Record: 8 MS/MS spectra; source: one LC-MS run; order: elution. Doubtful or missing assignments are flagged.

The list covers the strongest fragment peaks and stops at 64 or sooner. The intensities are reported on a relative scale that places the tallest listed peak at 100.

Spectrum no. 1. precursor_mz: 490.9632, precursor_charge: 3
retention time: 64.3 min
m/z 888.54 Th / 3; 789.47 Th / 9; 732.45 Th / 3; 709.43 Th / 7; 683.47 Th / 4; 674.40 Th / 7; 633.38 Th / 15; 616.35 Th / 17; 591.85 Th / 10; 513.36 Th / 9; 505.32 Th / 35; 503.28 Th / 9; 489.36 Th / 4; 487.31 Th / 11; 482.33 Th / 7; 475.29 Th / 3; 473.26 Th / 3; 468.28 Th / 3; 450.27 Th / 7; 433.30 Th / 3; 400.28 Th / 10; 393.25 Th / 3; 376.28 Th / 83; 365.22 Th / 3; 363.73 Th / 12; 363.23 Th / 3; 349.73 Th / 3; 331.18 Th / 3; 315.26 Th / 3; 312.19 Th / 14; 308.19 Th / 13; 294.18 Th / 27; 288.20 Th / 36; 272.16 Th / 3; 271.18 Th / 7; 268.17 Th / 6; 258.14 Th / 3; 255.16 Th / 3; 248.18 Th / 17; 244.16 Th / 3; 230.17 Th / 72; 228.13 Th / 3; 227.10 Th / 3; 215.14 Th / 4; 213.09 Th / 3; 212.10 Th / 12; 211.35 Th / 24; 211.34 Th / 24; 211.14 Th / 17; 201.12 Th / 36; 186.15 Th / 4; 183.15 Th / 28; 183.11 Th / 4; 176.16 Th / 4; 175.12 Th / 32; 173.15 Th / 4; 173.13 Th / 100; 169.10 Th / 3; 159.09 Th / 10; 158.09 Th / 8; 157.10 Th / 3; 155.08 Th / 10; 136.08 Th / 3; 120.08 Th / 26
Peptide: no confident match

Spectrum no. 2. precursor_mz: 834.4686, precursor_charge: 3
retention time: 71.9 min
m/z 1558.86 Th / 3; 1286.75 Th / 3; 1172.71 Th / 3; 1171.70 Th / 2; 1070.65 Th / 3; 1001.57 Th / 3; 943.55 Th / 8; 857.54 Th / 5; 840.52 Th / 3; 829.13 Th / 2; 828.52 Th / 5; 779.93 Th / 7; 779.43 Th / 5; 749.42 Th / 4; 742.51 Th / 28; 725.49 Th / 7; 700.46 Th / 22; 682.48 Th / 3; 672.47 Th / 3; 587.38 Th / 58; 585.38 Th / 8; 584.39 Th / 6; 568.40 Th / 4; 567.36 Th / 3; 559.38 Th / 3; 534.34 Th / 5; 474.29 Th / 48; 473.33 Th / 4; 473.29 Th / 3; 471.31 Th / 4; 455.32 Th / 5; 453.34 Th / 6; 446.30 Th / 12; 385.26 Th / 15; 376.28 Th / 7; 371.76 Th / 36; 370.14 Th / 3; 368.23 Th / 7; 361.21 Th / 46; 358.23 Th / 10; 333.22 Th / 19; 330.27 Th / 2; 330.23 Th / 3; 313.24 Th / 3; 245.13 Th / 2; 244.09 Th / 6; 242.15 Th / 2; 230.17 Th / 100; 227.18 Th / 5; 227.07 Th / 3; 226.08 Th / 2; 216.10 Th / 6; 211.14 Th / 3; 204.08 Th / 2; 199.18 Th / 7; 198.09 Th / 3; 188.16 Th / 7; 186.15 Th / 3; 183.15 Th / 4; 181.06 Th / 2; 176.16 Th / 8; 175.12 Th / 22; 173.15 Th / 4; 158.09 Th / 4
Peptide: (+229.16)-MILIQDGSQNTNVDK(+229.16)PLR isolated at M+1
How sure: moderate
Next best: (+229.16)-MILIQDGSQN(+0.98)TNVDK(+229.16)PLR [very weak]
Species: Mus musculus
Ion assignments under the best match: [(158.09, "y1-NH3"), (175.12, "y1"), (183.15, "int(PL-CO)"), (198.09, "int(SQ-H2O)"), (199.18, "int(IL-CO)"), (211.14, "int(PL)"), (216.10, "int(SQ)"), (227.18, "int(IL)"), (230.17, "intact tag"), (242.15, "int(IQ)"), (244.09, "int(QD)"), (333.22, "a1"), (361.21, "b1"), (368.23, "y3-NH3"), (371.76, "y4(2+)"), (385.26, "y3"), (446.30, "a2"), (455.32, "int(K(+229.16)P)"), (473.29, "int(DK(+229.16))"), (474.29, "b2"), (559.38, "a3"), (568.40, "int(K(+229.16)PL)"), (587.38, "b3"), (672.47, "a4"), (700.46, "b4"), (725.49, "y4-NH3"), (742.51, "y4"), (779.43, "y12(2+)"), (779.93, "y12(2+) M+1"), (828.52, "b5"), (840.52, "y5-NH3"), (857.54, "y5"), (943.55, "b6"), (1070.65, "y7"), (1171.70, "y8"), (1172.71, "y8 M+1")]

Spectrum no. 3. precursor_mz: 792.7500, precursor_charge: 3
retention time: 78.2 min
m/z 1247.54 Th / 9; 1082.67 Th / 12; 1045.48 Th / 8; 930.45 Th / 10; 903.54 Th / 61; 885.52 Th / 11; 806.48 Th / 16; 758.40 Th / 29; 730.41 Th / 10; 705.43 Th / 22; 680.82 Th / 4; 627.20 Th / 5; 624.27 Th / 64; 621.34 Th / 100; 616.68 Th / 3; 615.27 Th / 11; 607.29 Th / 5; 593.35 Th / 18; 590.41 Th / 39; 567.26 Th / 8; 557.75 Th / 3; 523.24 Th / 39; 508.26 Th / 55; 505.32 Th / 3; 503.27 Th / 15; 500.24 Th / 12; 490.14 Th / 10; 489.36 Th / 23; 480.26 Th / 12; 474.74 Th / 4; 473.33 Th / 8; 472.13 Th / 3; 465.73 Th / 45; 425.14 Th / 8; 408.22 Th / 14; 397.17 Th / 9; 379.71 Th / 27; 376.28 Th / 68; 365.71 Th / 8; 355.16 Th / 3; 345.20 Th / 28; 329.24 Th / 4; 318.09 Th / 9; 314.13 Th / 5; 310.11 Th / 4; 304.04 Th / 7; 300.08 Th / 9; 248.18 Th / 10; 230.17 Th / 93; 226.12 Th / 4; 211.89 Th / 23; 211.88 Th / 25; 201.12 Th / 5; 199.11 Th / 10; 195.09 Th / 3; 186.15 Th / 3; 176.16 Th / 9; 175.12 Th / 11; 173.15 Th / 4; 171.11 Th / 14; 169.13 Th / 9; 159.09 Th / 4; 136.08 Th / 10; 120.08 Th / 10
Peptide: (+229.16)-DYLHGDN(+0.98)SDIIPTDTIK(+229.16)
How sure: very strong
Share of listed intensity explained: 79%
Backbone bonds with an ion: 15 of 16
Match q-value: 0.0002
Species: Mus musculus
Order taken from the database: S8-D9
Ion assignments: [(136.08, "Imm-Y"), (171.11, "int(PT-CO)"), (195.09, "int(HG)"), (199.11, "int(PT)"), (230.17, "intact tag"), (300.08, "int(DN(+0.98)S-H2O)"), (310.11, "int(HGD)"), (314.13, "int(PTD)"), (318.09, "int(DN(+0.98)S)"), (345.20, "b1"), (376.28, "y1"), (379.71, "b4(2+)"), (408.22, "b5(2+)"), (425.14, "int(HGDN(+0.98))"), (465.73, "b6(2+)"), (480.26, "a2"), (489.36, "y2"), (508.26, "b2"), (523.24, "b7(2+)"), (557.75, "b8-H2O(2+)"), (590.41, "y3"), (593.35, "a3"), (615.27, "b9-H2O(2+)"), (621.34, "b3"), (624.27, "b9(2+)"), (680.82, "b10(2+)"), (705.43, "y4"), (730.41, "a4"), (758.40, "b4"), (806.48, "y5"), (885.52, "y6-H2O"), (903.54, "y6"), (930.45, "b6"), (1045.48, "b7"), (1247.54, "b9")]

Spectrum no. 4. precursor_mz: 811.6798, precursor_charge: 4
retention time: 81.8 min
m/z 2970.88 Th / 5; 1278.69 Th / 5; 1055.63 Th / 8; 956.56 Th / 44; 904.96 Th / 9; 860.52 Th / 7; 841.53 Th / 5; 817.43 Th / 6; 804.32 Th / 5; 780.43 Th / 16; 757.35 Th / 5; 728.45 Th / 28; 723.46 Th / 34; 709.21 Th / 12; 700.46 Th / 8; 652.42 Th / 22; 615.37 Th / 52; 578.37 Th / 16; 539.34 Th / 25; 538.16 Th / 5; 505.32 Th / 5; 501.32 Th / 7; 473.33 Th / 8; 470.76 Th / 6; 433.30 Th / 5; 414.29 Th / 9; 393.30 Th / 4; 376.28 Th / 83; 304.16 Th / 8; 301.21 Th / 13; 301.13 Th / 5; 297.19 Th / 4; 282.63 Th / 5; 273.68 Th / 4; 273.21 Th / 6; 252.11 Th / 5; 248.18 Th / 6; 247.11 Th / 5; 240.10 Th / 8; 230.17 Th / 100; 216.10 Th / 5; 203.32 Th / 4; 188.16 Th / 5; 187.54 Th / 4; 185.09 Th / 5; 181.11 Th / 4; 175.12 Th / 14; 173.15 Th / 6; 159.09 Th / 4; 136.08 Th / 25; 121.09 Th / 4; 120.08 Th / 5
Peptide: (+229.16)-ALSNLIDVYHN(+0.98)YSNIQGNHHALYK(+229.16)
How sure: weak
Next best: (+229.16)-ALSNLIDVYHNYSN(+0.98)IQGNHHALYK(+229.16) [very weak]; (+229.16)-ALSNLIDVYHNYSNIQGN(+0.98)HHALYK(+229.16) [very weak]
Species: Mus musculus
Ion assignments under the best match: [(136.08, "Imm-Y"), (230.17, "intact tag"), (252.11, "int(NH)"), (273.21, "a1"), (301.13, "int(YH)"), (301.21, "b1"), (376.28, "y1"), (414.29, "b2"), (473.33, "a3"), (501.32, "b3"), (539.34, "y2"), (615.37, "b4"), (652.42, "y3"), (700.46, "a5"), (723.46, "y4"), (728.45, "b5"), (841.53, "b6"), (860.52, "y5"), (956.56, "b7"), (1055.63, "b8")]

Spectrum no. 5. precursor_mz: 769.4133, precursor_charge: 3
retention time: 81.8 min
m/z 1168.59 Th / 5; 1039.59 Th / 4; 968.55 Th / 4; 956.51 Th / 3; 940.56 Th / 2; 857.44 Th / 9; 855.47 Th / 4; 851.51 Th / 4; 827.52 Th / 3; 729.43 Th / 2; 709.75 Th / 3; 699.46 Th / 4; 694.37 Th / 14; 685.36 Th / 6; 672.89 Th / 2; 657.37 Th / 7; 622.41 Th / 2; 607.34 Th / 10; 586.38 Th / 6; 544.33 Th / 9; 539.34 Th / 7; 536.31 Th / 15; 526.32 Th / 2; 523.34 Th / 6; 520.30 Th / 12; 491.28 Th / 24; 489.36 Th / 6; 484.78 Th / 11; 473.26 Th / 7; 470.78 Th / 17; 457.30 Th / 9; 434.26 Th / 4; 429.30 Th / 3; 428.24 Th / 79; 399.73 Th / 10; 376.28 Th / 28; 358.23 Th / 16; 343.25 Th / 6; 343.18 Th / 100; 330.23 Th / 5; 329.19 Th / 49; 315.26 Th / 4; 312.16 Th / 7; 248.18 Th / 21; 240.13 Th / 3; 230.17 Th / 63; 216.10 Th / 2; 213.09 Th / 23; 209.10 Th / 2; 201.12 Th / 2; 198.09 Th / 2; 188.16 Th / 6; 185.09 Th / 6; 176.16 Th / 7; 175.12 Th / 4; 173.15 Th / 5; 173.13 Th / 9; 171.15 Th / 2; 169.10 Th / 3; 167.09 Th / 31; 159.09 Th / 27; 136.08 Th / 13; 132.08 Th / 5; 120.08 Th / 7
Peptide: (+229.16)-GFGH(+57.02)IGIAVPDVYSAC(+57.02)K(+229.16)
How sure: strong
Share of listed intensity explained: 61%
Backbone bonds with an ion: 14 of 16
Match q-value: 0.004
Species: Mus musculus
Order taken from the database: G1-F2, P10-D11
Ion assignments: [(120.08, "Imm-F"), (136.08, "Imm-Y"), (185.09, "int(PD-CO)"), (213.09, "int(PD)"), (230.17, "intact tag"), (312.16, "int(VPD)"), (343.18, "b4(2+)"), (376.28, "y1"), (399.73, "b5(2+)"), (428.24, "b6(2+)"), (434.26, "b2"), (484.78, "b7(2+)"), (491.28, "b3"), (520.30, "b8(2+)"), (536.31, "y2"), (607.34, "y3"), (657.37, "a4"), (685.36, "b4"), (694.37, "y4"), (855.47, "b6"), (857.44, "y5"), (940.56, "a7"), (956.51, "y6"), (968.55, "b7"), (1039.59, "b8"), (1168.59, "y8")]

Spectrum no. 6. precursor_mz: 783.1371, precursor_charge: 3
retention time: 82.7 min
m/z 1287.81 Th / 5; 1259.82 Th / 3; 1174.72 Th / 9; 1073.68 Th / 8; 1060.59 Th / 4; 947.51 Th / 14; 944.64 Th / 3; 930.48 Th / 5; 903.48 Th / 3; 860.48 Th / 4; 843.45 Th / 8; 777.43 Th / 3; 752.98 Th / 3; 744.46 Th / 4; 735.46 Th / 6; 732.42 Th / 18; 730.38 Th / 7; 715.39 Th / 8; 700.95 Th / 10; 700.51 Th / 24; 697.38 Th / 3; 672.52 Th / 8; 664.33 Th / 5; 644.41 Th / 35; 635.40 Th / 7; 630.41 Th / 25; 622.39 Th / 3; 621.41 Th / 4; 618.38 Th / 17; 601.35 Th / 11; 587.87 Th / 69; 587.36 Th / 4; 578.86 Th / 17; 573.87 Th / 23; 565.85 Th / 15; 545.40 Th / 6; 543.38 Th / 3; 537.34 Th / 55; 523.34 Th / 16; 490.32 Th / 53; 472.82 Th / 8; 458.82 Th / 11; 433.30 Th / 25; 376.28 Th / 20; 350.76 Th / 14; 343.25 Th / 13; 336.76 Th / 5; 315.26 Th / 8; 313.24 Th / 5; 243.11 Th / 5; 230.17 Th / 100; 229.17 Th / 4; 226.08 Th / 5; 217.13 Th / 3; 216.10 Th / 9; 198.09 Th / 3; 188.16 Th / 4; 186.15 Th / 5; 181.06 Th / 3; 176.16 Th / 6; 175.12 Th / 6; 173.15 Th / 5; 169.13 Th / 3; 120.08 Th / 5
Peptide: (+229.16)-LK(+229.16)PFETLLSQNQGGK(+229.16)
How sure: very strong
Share of listed intensity explained: 76%
Backbone bonds with an ion: 13 of 14
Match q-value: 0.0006
Specificity: one end was not made by the enzyme
Order taken from the database: P3-F4
Ion assignments: [(120.08, "Imm-F"), (198.09, "int(SQ-H2O)"), (216.10, "int(SQ)"), (230.17, "intact tag"), (243.11, "int(QN)"), (315.26, "a1"), (343.25, "b1"), (350.76, "b2(2+)"), (376.28, "y1"), (433.30, "y2"), (472.82, "b4(2+)"), (490.32, "y3"), (537.34, "b5(2+)"), (578.86, "b6-H2O(2+)"), (587.87, "b6(2+)"), (601.35, "y4-NH3"), (618.38, "y4"), (635.40, "b7-H2O(2+)"), (644.41, "b7(2+)"), (672.52, "a2"), (700.51, "b2"), (700.95, "b8(2+)"), (715.39, "y5-NH3"), (732.42, "y5"), (735.46, "b9-H2O(2+)"), (744.46, "b9(2+)"), (843.45, "y6-NH3"), (860.48, "y6"), (930.48, "y7-NH3"), (944.64, "b4"), (947.51, "y7"), (1060.59, "y8"), (1073.68, "b5"), (1174.72, "b6"), (1259.82, "a7"), (1287.81, "b7")]

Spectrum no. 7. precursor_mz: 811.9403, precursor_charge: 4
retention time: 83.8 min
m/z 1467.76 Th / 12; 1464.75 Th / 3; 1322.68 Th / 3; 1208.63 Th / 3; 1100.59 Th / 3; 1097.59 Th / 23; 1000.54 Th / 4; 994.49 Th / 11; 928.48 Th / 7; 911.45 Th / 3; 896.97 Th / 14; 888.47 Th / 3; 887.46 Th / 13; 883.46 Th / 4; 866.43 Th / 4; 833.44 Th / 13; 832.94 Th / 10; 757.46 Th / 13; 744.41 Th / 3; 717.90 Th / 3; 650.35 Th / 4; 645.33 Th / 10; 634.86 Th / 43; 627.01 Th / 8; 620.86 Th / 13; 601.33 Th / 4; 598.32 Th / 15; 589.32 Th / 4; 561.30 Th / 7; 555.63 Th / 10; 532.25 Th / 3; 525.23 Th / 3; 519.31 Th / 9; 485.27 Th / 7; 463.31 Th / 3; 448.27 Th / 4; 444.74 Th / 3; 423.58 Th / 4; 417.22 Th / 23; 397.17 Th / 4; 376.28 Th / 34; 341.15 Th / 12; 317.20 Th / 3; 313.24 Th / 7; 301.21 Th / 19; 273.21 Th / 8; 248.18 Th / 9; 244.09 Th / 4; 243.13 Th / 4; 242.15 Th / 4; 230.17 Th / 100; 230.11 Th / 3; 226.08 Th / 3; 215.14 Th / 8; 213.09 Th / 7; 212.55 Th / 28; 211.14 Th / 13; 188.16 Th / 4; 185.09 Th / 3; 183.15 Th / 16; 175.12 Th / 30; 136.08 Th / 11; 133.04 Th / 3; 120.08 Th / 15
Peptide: (+229.16)-SNQTNHK(+229.16)PSPDQIIQPLLELDQNR isolated at M+1
How sure: strong
Next best: (+229.16)-SNQTNHK(+229.16)PSPDQ(+0.98)IIQPLLELDQNR [very weak]; (+229.16)-SNQTNHK(+229.16)PSPDQIIQ(+0.98)PLLELDQNR [very weak]
Share of listed intensity explained: 51%
Backbone bonds with an ion: 12 of 23
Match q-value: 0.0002
Species: Mus musculus
Order taken from the database: N2-H6, P8-D11, I13-Q15, L18-E19, Q22-N23
Ion assignments under the best match: [(175.12, "y1"), (230.17, "intact tag"), (317.20, "b1"), (341.15, "int(PDQ)"), (397.17, "int(PSPD)"), (417.22, "y3"), (423.58, "b7(3+)"), (525.23, "int(PSPDQ)"), (532.25, "y4"), (555.63, "b11(3+)"), (598.32, "b12(3+)"), (634.86, "b7(2+)"), (645.33, "y5"), (717.90, "b9-H2O(2+)"), (832.94, "b11(2+)"), (833.44, "b11(2+) M+1"), (883.46, "a6"), (887.46, "y7"), (896.97, "b12(2+)"), (911.45, "b6"), (1000.54, "y8"), (1097.59, "y9"), (1208.63, "y10-NH3")]

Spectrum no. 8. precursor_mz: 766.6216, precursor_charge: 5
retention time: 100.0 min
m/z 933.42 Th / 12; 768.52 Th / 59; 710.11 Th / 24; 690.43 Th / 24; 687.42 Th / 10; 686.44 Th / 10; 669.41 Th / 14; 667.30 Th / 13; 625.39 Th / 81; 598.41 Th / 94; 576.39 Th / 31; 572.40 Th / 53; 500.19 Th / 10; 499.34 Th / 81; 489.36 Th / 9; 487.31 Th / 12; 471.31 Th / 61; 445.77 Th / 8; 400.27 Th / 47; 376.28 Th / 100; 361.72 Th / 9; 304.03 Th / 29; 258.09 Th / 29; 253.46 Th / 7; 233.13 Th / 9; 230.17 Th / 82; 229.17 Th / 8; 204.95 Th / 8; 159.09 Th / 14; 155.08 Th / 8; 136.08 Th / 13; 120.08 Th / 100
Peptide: (+229.16)-GIAPGPPALSVSPQNNQSPDPGLGGVAASYLNPVK(+229.16) isolated at M+1
How sure: weak
Ion assignments: [(136.08, "Imm-Y"), (230.17, "intact tag"), (376.28, "y1"), (400.27, "b2"), (471.31, "b3"), (572.40, "y3"), (625.39, "b5"), (669.41, "y4-NH3"), (686.44, "y4")]

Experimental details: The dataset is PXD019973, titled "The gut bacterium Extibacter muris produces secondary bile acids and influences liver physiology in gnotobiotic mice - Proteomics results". The sample comes from Mus musculus. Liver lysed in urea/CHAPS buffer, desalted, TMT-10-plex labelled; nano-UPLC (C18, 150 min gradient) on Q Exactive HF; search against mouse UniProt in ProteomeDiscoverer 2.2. Experimental condition: material: liver. The protease here was trypsin. These spectra were measured on Q Exactive HF.